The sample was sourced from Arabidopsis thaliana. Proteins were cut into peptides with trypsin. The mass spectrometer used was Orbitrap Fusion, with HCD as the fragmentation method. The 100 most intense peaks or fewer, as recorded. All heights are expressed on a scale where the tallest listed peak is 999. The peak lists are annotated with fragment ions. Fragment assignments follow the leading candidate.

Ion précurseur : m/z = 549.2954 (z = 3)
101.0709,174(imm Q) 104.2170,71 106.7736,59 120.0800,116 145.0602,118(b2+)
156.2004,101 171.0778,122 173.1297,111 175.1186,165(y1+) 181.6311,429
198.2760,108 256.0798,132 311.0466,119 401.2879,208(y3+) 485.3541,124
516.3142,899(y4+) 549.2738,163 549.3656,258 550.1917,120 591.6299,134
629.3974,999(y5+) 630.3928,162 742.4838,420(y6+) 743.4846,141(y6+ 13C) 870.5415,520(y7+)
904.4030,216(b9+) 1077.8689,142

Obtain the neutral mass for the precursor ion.
Result 1644.864 Da; calc: (m/z − 1.00728) × 3.

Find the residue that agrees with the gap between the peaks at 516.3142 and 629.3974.
gap=113.0832; residue=leucine or isoleucine (L/I); residue mass=113.0841

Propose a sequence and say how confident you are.
SGSSESLQQLIDIIR, probability 0.99

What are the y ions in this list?
y1, y3, y4, y5, y6 and y7.

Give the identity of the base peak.
The peak at m/z 629.3974 belongs to y5+, i.e. the last 5 residues (IDIIR), charge 1+.

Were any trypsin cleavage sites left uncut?
There are none.